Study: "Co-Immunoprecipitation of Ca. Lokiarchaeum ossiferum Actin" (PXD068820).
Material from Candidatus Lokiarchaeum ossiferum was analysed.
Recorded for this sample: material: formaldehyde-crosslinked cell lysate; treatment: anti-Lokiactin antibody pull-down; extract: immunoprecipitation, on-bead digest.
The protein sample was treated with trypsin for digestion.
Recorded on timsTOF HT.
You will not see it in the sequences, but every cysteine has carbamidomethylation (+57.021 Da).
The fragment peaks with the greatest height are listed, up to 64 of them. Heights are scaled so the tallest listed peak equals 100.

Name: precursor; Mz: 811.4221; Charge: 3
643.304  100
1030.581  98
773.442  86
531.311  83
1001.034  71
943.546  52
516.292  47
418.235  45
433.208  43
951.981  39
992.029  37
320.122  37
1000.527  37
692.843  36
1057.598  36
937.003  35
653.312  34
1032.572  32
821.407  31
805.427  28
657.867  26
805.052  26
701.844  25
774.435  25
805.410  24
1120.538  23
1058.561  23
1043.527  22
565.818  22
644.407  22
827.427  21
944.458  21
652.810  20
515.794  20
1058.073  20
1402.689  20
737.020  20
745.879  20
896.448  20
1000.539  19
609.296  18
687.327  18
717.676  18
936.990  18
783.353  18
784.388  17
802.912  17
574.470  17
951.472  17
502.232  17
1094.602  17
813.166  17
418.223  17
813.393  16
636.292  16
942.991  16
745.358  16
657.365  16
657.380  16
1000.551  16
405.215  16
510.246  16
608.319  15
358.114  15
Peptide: NGFIQSLKDDPSVSK[Carbamyl]EILAEAK (35%) or something unlisted (65%)
Neutral mass: 2431.244 Da
Fragment annotation: [(418.235, "y4"), (531.311, "y5"), (644.407, "y6"), (773.442, "y7"), (516.292, "y9²⁺"), (565.818, "y10²⁺"), (657.867, "y12²⁺"), (937.003, "y17²⁺"), (1001.034, "y18²⁺"), (951.472, "b17²⁺"), (1043.527, "b19²⁺"), (992.029, "y18-H2O²⁺"), (643.304, "b12-NH3²⁺"), (692.843, "b13-NH3²⁺"), (821.407, "b15-H2O²⁺"), (805.427, "prec-H2O³⁺")]